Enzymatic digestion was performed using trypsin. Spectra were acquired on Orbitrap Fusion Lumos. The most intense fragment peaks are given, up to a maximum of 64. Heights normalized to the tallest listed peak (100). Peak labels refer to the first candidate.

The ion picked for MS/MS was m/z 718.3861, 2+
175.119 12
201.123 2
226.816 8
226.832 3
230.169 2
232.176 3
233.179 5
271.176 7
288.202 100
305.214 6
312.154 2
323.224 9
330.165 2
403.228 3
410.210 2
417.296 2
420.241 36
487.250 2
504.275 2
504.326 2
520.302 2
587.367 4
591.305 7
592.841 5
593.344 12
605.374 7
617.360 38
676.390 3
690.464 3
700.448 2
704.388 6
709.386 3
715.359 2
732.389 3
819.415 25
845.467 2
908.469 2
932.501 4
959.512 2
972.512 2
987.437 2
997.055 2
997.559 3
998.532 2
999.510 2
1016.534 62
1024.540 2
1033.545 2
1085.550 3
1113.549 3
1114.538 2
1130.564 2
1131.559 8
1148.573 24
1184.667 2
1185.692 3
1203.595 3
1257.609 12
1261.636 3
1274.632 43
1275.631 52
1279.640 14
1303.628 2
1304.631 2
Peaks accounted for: y1 at 175.12; y2-NH3 at 271.18; y2 at 288.20; intact tag at 305.21; internal-DLT-H2O at 312.15; internal-DLT at 330.17; y3 at 403.23; b1 at 420.24; y4-NH3 at 487.25; y4 at 504.28; b3 at 591.31; y5 at 617.36; a4 at 676.39; b4 at 704.39; p-H2O^2 at 709.39; y6-NH3 at 715.36; y6 at 732.39; b5 at 819.42; y7 at 845.47; b6 at 932.50; y8 at 959.51; y9-H2O at 998.53; y9-NH3 at 999.51; y9 at 1016.53; b7 at 1033.55; b8-H2O at 1130.56; b8 at 1148.57
Call: (tmtpro)-N(deam)GNIDLTDLR
Posterior probability: 99%
PTMs: a TMTpro tag on the N-terminus and deamidation on N1
Chemical formula: C54[13C]7H103N15[15N]2O22
Intensity explained: 60%
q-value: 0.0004
Order not shown by the fragments: none